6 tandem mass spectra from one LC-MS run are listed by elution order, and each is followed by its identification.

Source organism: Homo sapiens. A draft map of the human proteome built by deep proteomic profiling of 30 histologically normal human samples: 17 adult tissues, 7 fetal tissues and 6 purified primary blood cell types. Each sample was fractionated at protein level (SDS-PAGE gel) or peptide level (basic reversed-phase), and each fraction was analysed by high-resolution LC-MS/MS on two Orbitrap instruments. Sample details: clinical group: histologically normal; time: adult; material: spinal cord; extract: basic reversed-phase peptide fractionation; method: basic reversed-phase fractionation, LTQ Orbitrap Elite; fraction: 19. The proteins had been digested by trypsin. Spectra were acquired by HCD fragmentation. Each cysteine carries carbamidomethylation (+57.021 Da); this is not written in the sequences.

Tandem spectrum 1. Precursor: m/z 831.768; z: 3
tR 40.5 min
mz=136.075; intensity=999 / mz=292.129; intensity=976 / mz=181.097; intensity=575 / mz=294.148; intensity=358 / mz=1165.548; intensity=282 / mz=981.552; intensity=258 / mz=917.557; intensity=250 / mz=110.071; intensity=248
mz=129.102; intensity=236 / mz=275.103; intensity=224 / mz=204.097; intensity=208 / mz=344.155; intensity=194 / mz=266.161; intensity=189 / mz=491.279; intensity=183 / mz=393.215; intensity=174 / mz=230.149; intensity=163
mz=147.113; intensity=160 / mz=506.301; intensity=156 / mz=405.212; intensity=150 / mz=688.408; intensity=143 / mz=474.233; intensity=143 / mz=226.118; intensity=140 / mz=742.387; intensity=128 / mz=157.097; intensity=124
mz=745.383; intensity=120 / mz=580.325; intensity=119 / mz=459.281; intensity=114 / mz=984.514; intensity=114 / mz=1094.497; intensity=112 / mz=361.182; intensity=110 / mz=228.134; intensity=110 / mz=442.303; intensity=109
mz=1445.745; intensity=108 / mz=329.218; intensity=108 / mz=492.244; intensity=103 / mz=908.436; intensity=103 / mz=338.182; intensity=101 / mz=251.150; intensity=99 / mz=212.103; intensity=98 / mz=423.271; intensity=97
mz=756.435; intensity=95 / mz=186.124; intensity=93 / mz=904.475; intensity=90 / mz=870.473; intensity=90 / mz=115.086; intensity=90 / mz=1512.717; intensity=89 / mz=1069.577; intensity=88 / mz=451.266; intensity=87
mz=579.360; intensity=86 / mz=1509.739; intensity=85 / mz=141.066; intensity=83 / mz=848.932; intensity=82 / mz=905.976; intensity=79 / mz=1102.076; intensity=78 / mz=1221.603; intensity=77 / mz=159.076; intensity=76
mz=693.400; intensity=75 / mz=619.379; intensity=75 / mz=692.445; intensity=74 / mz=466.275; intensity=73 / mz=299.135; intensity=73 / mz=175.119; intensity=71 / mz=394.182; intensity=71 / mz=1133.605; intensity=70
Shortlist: {"YQLSIHKNPNTSEPQHLLVM[Oxidation]K": 0.99}
Chemical formula: C110H177N31O33S
Fragment annotation:
Y immonium	136.08
b2	292.13
y2	294.15
y8	981.55
y8-CH4SO	917.56
H immonium	110.07
y1-H2O	129.10
b2-NH3	275.10
internal-HK	266.16
y8++	491.28
y3	393.22
y2-CH4SO	230.15
y1	147.11
y4	506.30
b3	405.21
internal-PQHLLV	688.41
b4-H2O	474.23
internal-PQ	226.12
b6	742.39
y8-CH4SO++	459.28
b8	984.51
y4-CH4SO	442.30
y3-CH4SO	329.22
b4	492.24
internal-SIH	338.18
internal-IH	251.15
internal-NP	212.10
y6	756.44
b7	870.47
internal-LSIH	451.27
y5	619.38
y6-CH4SO	692.45
internal-SIHK	466.28

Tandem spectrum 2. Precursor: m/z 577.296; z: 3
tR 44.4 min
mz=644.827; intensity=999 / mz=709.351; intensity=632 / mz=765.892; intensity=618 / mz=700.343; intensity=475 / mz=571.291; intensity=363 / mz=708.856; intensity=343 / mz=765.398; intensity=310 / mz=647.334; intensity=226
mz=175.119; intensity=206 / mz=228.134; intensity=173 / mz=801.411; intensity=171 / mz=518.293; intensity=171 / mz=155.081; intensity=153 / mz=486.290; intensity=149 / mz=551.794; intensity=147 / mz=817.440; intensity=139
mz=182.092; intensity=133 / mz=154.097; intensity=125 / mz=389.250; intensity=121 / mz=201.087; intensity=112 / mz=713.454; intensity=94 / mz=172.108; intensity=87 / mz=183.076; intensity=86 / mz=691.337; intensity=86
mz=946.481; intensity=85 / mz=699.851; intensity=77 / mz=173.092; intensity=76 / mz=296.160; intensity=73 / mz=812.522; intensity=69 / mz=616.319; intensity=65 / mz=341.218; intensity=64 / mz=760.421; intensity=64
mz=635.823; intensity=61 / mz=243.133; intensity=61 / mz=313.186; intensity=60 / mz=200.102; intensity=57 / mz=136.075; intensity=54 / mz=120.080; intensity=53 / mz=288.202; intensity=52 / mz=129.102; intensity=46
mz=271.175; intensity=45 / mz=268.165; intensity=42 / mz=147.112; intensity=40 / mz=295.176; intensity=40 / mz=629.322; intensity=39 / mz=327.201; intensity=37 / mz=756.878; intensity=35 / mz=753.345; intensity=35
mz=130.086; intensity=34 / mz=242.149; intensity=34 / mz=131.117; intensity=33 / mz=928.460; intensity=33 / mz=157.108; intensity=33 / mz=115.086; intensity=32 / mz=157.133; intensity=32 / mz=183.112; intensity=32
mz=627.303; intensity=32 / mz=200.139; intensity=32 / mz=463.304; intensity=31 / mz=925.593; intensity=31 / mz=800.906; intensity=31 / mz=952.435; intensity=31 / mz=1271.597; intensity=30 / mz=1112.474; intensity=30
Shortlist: {"QALQ[Deamidated]GEREGLEETLR": 0.99}
Chemical formula: C71H120N22O28
Fragment annotation:
y11++	644.83
y12++	709.35
y13++	765.89
y12-H2O++	700.34
prec-H2O+++	571.29
y5	647.33
y1	175.12
y14++	801.41
y4	518.29
y9++	551.79
y7	817.44
b2-H2O	182.09
y3	389.25
a2	172.11
b2-NH3	183.08
y8	946.48
b3-NH3	296.16
y10++	616.32
y6	760.42
y11-H2O++	635.82
internal-LQ[Deamidated]	243.13
b3	313.19
b2	200.10
y2	288.20
y2-NH3	271.18
b3-H2O	295.18
y5-H2O	629.32
y13-H2O++	756.88
y1-H2O	157.11

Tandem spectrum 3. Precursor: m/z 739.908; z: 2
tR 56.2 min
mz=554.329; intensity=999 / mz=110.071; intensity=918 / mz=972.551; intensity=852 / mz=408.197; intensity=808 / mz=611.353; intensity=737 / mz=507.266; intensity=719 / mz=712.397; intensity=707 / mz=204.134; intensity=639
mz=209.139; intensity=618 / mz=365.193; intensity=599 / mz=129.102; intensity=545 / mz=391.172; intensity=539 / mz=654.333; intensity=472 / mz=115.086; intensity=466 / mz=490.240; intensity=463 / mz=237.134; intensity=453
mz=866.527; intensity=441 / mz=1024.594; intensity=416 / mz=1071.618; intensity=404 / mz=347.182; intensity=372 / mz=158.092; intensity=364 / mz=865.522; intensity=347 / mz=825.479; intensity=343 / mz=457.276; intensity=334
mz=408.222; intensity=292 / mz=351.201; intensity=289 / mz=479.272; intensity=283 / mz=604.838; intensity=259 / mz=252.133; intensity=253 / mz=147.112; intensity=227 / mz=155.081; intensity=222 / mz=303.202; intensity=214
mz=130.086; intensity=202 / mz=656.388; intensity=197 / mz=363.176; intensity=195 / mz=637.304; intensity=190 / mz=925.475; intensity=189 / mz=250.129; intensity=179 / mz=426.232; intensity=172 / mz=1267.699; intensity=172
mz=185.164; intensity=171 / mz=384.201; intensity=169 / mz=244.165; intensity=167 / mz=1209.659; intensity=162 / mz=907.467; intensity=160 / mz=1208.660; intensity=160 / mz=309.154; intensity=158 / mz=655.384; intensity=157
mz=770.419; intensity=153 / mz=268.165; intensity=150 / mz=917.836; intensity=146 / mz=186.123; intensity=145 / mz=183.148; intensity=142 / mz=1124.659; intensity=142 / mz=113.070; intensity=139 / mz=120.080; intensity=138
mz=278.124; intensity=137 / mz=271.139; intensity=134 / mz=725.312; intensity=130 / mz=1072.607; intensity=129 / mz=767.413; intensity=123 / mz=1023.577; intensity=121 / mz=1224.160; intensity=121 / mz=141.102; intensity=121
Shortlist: {"[Carbamyl]-ARHVFLTGPPGVGK": 0.90}
Chemical formula: C67H107N21O17
Fragment annotation:
y6	554.33
H immonium	110.07
y10	972.55
y7	611.35
y8	712.40
y2	204.13
y1-H2O	129.10
y11	1071.62
y9	825.48
y5	457.28
internal-PPGVG	408.22
internal-PPGV	351.20
y12++	604.84
internal-GPP	252.13
y1	147.11
y3	303.20
y1-NH3	130.09
b7-NH3++	426.23
internal-HVF	384.20
internal-GPPG	309.15
y2-H2O	186.12
F immonium	120.08

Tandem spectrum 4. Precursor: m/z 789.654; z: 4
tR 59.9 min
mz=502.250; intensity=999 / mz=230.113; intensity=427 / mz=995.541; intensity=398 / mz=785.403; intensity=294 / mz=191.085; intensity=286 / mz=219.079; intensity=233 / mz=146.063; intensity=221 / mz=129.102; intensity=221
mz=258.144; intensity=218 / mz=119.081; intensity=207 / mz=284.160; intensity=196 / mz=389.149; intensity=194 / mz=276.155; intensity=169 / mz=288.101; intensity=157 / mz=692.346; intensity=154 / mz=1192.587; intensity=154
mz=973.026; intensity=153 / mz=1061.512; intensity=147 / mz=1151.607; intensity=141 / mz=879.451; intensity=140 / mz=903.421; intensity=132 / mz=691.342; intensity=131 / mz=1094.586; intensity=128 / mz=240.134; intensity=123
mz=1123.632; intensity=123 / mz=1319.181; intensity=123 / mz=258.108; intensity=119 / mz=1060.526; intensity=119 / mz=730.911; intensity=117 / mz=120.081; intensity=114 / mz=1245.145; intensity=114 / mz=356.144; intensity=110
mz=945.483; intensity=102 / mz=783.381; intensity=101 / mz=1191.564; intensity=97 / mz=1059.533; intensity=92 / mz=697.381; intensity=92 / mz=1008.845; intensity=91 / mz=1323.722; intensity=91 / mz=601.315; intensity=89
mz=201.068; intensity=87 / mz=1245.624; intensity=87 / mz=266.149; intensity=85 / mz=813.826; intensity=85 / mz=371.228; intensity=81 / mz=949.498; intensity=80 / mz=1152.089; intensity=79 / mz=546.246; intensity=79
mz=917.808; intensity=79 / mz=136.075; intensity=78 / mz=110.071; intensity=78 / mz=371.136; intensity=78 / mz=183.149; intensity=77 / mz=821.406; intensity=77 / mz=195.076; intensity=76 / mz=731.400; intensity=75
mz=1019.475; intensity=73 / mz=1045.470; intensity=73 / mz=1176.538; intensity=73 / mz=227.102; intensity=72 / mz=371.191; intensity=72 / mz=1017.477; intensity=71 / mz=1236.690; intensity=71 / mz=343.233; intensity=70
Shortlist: {"MSSTIFSTGGKDPLSAN[Deamidated]HSLKPLPSVPEEK": 0.90}
Chemical formula: C138H223N35O47S
Fragment annotation:
y4	502.25
y9	995.54
y7	785.40
a2	191.09
b2	219.08
y1-H2O	129.10
y2-H2O	258.14
internal-PSV	284.16
b4-H2O	389.15
y2	276.16
b3-H2O	288.10
y25+++	879.45
y10	1123.63
y13++	730.91
F immonium	120.08
y24++	1245.15
internal-PEE	356.14
y29+++	1008.85
y5	601.32
b2-H2O	201.07
internal-PSV-H2O	266.15
b27+++	917.81
H immonium	110.07
internal-PE	227.10

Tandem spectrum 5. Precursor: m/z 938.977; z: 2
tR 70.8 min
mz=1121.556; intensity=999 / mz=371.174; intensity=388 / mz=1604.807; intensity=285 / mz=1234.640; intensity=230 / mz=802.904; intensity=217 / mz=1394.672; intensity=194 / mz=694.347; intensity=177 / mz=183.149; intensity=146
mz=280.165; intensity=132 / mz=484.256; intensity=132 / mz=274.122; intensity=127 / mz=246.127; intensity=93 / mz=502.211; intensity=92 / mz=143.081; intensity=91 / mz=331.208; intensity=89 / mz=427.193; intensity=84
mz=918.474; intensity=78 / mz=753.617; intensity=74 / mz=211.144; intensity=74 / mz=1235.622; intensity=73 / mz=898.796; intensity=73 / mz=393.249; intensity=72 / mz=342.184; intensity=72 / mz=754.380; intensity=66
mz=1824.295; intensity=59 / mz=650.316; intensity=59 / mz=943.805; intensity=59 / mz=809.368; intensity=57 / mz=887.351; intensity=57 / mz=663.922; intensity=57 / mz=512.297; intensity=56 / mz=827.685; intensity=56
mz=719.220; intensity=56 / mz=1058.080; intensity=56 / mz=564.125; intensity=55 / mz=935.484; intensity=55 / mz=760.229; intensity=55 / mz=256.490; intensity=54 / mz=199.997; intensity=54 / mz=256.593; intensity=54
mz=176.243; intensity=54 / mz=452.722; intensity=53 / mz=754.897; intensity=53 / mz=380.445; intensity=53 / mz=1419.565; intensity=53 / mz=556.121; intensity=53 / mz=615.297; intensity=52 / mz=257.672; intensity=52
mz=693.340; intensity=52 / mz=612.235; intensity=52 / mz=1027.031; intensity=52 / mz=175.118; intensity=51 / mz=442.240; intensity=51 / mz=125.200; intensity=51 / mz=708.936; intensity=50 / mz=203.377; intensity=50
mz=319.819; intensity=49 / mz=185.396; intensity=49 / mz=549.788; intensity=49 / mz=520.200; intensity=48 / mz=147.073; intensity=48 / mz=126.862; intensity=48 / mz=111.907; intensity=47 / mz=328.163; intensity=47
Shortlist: {"[Acetyl]-VMPICLPSKDYAEVGR": 0.90}
Chemical formula: C82H133N21O25S2
Fragment annotation:
y10	1121.56
internal-PIC	371.17
y14	1604.81
y11	1234.64
y14++	802.90
y12	1394.67
y6	694.35
internal-PI-CO	183.15
internal-PICL	484.26
internal-IC	274.12
internal-IC-CO	246.13
internal-MPIC	502.21
y3	331.21
internal-PI	211.14
a3	342.18
y13++	754.38
y1	175.12
y4-H2O	442.24

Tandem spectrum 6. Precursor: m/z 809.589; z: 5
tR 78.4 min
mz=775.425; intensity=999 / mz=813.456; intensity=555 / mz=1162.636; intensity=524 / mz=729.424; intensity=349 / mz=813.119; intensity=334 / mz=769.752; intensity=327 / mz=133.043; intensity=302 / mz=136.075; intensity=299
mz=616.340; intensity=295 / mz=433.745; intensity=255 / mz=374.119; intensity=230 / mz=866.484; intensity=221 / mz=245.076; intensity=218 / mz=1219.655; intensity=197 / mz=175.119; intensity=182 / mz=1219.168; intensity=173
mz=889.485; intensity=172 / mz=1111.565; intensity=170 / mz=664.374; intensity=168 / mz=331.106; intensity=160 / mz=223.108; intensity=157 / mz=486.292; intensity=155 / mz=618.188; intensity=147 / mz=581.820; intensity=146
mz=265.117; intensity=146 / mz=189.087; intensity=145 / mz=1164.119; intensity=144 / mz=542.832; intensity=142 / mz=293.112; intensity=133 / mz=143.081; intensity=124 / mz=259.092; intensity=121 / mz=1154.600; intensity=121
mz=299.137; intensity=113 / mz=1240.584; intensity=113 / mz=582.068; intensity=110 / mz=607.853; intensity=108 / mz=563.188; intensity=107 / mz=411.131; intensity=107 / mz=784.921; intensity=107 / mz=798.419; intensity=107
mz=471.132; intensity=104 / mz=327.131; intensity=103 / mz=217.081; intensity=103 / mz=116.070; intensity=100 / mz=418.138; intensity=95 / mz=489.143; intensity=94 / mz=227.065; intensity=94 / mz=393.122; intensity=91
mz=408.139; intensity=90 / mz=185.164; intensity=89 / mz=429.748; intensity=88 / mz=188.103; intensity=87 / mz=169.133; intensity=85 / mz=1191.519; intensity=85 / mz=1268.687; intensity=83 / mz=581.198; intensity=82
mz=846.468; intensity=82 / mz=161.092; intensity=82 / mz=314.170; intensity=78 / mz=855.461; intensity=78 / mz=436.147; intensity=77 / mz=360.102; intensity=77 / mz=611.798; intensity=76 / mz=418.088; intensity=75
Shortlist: {"STCSYYEDEDEEVLPVLRPHSALLENMHIEQLAR": 0.90}
Chemical formula: C174H271N47O60S2
Fragment annotation:
y20+++	775.43
y21+++ isotope	813.46
y20++	1162.64
y6	729.42
y21+++	813.12
C(cam) immonium	133.04
Y immonium	136.08
y5	616.34
y7++	433.75
internal-EDE	374.12
y7	866.48
internal-ED	245.08
y1	175.12
y21++	1219.17
y9	1111.57
b3-H2O	331.11
internal-YE-CO	265.12
b2	189.09
internal-YE	293.11
internal-EE	259.09
internal-YY-CO	299.14
internal-CSY	411.13
internal-YY	327.13
internal-ED-CO	217.08
b4-H2O	418.14
internal-EDED	489.14
internal-ED-H2O	227.07
internal-CSY-H2O	393.12
internal-YED	408.14
b5-H2O	581.20
a2	161.09
b4	436.15
internal-DED	360.10
y10-H2O++	611.80